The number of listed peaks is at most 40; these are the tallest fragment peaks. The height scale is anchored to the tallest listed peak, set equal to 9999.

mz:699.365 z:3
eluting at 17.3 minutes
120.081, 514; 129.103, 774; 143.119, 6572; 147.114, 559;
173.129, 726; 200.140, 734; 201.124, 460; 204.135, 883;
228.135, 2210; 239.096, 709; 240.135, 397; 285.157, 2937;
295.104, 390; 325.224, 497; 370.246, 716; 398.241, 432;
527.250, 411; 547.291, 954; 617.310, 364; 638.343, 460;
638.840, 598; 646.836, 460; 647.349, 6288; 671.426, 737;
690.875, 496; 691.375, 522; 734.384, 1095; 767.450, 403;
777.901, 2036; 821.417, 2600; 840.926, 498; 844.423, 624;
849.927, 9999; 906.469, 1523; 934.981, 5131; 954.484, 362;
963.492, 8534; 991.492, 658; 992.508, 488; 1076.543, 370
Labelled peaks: a1 = 143.119; int(SL-CO) = 173.129; a2 = 200.140; int(SL) = 201.124; b2 = 228.135; b3 = 285.157; a4 = 370.246; b4 = 398.241; y12-H2O++ = 638.343; y12-NH3++ = 638.840; y12++ = 647.349; y14++ = 734.384; y15++ = 777.901; y16++ = 821.417; y17-H2O++ = 840.926; y17++ = 849.927; y18++ = 906.469; y19++ = 934.981; y20-H2O++ = 954.484; y20++ = 963.492
Sequence: [Carbamidomethyl]-LGGLGSSSSSSLYGLSASRPR
Confidence in the match: 35%
Neutral mass: 2095.073 Da

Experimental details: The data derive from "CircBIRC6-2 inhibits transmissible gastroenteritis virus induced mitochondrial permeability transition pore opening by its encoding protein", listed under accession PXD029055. The analysed material came from Sus scrofa domesticus. Recorded for this sample: strain: IPEC-J2; material: cells; genotype: overexpression of Flag-BIRC6-236aa; treatment: TGEV infection; dose: 1 MOI; time: 12 h after infection; extract: anti-Flag immunoprecipitate. Digestion: trypsin. Data were collected with HCD fragmentation on Orbitrap Fusion Lumos.